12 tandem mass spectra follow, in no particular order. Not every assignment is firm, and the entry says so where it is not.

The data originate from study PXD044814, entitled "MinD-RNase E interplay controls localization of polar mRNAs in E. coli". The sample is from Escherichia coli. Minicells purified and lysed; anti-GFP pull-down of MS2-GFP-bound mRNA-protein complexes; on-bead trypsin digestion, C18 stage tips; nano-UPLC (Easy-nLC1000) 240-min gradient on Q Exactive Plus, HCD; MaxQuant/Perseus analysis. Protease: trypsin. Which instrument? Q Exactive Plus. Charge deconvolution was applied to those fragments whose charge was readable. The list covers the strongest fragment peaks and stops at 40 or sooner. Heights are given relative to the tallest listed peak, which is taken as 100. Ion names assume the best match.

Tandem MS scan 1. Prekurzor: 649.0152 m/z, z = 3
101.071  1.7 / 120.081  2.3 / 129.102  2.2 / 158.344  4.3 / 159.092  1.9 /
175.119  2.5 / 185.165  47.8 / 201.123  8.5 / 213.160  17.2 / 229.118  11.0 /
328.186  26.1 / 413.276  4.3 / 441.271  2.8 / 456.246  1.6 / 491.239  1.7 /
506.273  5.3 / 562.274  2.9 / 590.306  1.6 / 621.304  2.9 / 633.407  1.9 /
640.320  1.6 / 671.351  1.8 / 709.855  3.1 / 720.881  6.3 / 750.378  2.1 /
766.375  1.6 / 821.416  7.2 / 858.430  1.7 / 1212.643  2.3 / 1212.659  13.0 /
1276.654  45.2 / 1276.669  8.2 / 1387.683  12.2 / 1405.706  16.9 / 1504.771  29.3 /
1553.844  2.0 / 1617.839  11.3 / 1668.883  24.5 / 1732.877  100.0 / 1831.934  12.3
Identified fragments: 175.119 is y1 +R, 506.273 is y4 +ALM(ox), 621.304 is y5 +D, 821.416 is y7 +TV, 590.306 is y10^2+ +TEK, 1276.654 is y11 +P, 1405.706 is y12 +E, 1504.771 is y13 +V, 1617.839 is y14 +I, 1732.877 is y15 +D, 1831.934 is y16 +V, 213.160 is b2 +LV, 328.186 is b3 +D, 441.271 is b4 +I, 1212.659 is y11-64, 1387.683 is y12-18, 1553.844 is y14-64, 1668.883 is y15-64, 858.430 is y15-17^2+, 185.165 is a2, 413.276 is a4, 201.123 is internal TV, 229.118 is internal DI, 456.246 is internal PTEK
Proposed peptide: LVDIVEPTEKTVDALM(ox)R - confident, 99%

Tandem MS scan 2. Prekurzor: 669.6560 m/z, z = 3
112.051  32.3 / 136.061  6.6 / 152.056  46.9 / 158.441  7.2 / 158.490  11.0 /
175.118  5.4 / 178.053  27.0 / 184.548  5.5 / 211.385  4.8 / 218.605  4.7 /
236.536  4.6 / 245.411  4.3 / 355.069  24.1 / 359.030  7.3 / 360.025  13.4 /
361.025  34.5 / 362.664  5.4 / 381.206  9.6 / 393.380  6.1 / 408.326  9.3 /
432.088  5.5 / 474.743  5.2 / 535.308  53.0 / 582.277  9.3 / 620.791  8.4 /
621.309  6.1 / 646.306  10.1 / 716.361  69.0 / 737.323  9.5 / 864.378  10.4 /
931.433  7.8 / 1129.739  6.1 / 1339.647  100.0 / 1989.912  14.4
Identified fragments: 175.118 is y1 +R, 716.361 is y6, 931.433 is y8 +SQ, 535.308 is b4, 381.206 is b6^2+ +PE, 582.277 is b10^2+, 646.306 is b11^2+ +Q
Proposed peptide: QRLHPEDAESQPLTDDR - probable, 90%

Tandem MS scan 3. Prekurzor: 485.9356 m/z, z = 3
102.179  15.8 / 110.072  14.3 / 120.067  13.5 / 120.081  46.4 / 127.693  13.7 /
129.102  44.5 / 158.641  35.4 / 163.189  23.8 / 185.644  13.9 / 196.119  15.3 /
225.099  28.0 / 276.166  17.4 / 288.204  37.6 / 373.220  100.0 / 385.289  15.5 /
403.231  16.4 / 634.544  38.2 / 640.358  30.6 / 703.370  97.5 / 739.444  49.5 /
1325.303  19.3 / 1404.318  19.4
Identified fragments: 288.204 is y2 +LR, 403.231 is y3 +D, 703.370 is y6 +SVN
Proposed peptide: KASAPGQISVNDLR - possible, 60%

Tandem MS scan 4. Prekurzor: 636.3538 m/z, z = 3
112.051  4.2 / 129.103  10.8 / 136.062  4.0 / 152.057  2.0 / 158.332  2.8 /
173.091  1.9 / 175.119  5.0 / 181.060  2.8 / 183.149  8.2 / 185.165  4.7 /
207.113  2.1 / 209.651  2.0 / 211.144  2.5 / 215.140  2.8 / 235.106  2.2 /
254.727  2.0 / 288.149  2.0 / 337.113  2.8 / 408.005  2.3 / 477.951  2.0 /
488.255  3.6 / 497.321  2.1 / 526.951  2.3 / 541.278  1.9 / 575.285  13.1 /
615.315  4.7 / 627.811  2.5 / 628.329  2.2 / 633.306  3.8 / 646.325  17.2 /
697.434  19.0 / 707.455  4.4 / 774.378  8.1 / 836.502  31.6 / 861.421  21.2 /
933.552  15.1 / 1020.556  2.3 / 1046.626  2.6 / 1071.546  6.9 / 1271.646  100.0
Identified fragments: 175.119 is y1 +R, 488.255 is y4 +ANQ, 575.285 is y5 +S, 288.149 is y5^2+, 646.325 is y6 +A, 774.378 is y7 +Q, 861.421 is y8 +S, 1071.546 is y10 +PI, 497.321 is b4, 707.455 is b6 +PI, 836.502 is b7 +E, 933.552 is b8 +P, 1046.626 is b9 +I
Proposed peptide: VQRLPIEPISQASANQR - confident, 99%

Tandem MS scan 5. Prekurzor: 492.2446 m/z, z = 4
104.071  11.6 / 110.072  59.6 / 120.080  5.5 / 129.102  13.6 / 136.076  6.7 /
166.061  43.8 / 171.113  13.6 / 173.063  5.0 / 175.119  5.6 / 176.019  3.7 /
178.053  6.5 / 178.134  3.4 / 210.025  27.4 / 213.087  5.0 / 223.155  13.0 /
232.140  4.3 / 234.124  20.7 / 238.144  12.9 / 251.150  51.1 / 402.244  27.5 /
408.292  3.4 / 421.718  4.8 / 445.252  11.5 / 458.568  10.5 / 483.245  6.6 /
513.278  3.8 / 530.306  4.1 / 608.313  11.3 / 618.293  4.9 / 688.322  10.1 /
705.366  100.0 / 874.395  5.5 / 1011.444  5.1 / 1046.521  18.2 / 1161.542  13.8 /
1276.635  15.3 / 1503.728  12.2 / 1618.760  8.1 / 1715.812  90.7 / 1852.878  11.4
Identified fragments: 175.119 is y1 +R, 232.140 is y2 +G, 445.252 is y4 +NV, 608.313 is y5 +Y, 705.366 is y6 +P, 421.718 is y7^2+ +H, 1046.521 is y9 +GF, 1161.542 is y10 +D, 688.322 is y12^2+ +DV, 1503.728 is y13 +K, 1618.760 is y14 +D, 1715.812 is y15 +P, 1852.878 is y16 +H, 618.293 is y16^3+, 251.150 is b2 +IH, 223.155 is a2, 213.087 is internal PD, 110.072 is immonium H, 120.080 is immonium F, 136.076 is immonium Y
Proposed peptide: IHPDKDVDGFHPYNVGR - confident, 99%

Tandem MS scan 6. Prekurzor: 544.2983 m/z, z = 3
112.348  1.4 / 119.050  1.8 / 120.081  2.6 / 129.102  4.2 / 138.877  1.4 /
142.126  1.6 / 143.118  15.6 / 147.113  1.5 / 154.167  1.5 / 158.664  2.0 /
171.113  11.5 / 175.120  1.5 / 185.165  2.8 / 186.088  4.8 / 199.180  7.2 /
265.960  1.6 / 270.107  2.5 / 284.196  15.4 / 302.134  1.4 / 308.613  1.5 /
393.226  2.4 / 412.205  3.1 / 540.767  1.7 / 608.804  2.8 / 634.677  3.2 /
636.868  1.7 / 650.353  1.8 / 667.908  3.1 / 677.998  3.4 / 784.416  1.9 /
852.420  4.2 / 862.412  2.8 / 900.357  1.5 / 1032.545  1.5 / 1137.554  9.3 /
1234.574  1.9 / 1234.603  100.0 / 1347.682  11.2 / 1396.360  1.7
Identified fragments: 175.120 is y1 +R, 393.226 is y3 +FA, 650.353 is y5 +EK, 852.420 is y7 +SD, 540.767 is y9^2+ +DL, 1137.554 is y10 +G, 1234.603 is y11 +P, 1347.682 is y12 +L, 171.113 is b2 +AV, 284.196 is b3 +L, 608.804 is y11-18^2+, 143.118 is a2, 270.107 is internal PGD, 120.081 is immonium F
Proposed peptide: AVLLPGDLSDEKFAR - confident, 99%

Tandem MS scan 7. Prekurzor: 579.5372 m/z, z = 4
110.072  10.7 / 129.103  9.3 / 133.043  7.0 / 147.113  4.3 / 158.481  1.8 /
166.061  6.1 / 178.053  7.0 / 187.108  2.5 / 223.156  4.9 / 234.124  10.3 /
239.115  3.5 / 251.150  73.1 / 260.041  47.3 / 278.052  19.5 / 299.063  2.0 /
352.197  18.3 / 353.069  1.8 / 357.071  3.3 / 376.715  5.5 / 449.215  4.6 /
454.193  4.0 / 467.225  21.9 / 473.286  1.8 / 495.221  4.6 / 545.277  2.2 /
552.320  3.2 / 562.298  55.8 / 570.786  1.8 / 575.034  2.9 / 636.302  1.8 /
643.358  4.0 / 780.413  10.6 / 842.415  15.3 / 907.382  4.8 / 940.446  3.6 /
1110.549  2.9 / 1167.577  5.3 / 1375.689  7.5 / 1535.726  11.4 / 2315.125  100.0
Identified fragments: 147.113 is y1 +K, 907.382 is y8, 454.193 is y8^2+, 1375.689 is y13, 1535.726 is y14 +C(cam), 643.358 is b5, 780.413 is b6 +H, 940.446 is b7 +C(cam), 1110.549 is b9 +GI, 1167.577 is b10 +G, 129.103 is y1-18, 575.034 is precursor-18^4+, 2315.125 is precursor, 110.072 is immonium H, 133.043 is immonium C(cam)
Proposed peptide: IRFPEHC(cam)GIGIKPC(cam)SEEGTK - probable, 90%

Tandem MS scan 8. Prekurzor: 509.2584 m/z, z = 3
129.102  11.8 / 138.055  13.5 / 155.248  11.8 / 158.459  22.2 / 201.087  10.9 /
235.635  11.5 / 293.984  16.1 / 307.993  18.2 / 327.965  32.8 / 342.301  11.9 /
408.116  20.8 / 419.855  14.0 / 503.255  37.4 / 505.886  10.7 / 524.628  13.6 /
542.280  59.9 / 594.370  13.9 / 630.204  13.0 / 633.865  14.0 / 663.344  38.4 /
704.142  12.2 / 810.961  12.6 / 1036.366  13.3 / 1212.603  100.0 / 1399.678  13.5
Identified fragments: 1212.603 is y10, 663.344 is y11^2+ +L, 201.087 is b2 +EA, 542.280 is b5 +LEV, 129.102 is y1-18, 503.255 is precursor-18^3+
Proposed peptide: EALEVQREHGTEK - probable, 90%

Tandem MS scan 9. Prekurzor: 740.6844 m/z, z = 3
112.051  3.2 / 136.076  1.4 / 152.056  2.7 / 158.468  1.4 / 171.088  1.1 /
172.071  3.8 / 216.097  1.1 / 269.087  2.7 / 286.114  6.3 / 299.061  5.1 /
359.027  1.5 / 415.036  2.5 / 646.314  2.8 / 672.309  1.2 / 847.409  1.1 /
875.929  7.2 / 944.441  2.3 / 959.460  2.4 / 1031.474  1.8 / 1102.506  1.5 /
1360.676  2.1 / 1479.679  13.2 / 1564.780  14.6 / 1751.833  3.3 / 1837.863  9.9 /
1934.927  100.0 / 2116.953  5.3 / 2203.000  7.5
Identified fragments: 1360.676 is y13, 1564.780 is y15 +GF, 847.409 is y16^2+ +E, 875.929 is y17^2+ +G, 1837.863 is y18 +S, 1934.927 is y19 +P, 172.071 is b2 +NG, 286.114 is b3 +N, 959.460 is y19-17^2+, 269.087 is b3-17, 216.097 is internal TN
Proposed peptide: NGNPSGEGFTSGVTNNGRDALR - probable, 90%

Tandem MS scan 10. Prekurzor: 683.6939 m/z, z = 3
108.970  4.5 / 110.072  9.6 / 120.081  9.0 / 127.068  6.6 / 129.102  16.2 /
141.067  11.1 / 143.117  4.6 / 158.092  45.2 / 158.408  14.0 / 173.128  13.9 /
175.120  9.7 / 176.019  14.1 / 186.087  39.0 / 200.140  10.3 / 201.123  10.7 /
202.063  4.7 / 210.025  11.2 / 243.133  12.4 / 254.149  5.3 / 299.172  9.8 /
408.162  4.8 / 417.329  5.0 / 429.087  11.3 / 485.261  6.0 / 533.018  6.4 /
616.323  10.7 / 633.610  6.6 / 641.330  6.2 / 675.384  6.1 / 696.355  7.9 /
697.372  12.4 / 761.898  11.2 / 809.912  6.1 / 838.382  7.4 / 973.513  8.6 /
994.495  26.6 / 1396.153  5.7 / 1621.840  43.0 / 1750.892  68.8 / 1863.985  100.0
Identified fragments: 675.384 is y6, 994.495 is y9 +GFD, 697.372 is y13^2+, 761.898 is y14^2+ +E, 1621.840 is y15 +V, 1750.892 is y16 +E, 1863.985 is y17 +L, 186.087 is b2 +NA, 299.172 is b3 +L, 129.102 is y1-18, 158.092 is a2, 243.133 is internal LE, 120.081 is immonium F
Proposed peptide: NALEVEGLTKGFDNGPLFK - probable, 90%

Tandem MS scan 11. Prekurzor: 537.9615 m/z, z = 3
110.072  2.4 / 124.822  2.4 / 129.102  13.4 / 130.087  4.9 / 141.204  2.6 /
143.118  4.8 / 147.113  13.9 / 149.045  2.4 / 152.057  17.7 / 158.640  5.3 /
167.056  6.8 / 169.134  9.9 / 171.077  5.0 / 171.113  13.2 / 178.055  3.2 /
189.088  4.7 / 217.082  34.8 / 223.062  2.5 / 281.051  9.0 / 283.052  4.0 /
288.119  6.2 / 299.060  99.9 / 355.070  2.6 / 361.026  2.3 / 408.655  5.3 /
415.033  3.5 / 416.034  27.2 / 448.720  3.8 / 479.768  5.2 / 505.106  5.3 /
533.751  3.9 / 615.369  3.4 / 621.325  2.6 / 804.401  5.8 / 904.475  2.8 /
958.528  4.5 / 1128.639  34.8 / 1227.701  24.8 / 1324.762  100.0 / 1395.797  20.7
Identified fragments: 147.113 is y1 +K, 958.528 is y9, 479.768 is y9^2+, 1128.639 is y11 +AV, 1227.701 is y12 +V, 1324.762 is y13 +P, 1395.797 is y14 +A, 217.082 is b2 +TD, 288.119 is b3 +A, 129.102 is y1-18, 130.087 is y1-17, 189.088 is a2, 143.118 is internal VA-28, 171.113 is internal VA
Proposed peptide: TDAPVAVSPVRSDAVK - probable, 90%

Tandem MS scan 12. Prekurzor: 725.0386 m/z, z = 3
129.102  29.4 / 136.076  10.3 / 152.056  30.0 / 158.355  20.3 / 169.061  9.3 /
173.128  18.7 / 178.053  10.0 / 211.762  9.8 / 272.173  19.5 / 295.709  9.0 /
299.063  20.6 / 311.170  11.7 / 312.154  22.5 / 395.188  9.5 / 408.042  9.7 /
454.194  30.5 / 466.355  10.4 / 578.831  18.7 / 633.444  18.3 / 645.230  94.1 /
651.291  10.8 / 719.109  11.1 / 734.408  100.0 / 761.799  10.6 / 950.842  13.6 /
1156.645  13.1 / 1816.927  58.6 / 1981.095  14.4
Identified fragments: 1156.645 is y10, 578.831 is y10^2+, 734.408 is y13^2+ +PVD, 1816.927 is y16 +DAY, 129.102 is y1-18, 169.061 is b2-18, 454.194 is b5-18, 312.154 is internal PVD, 136.076 is immonium Y
Proposed peptide: EGGIDAYPVDPKEVDVTQLK - possible, 60%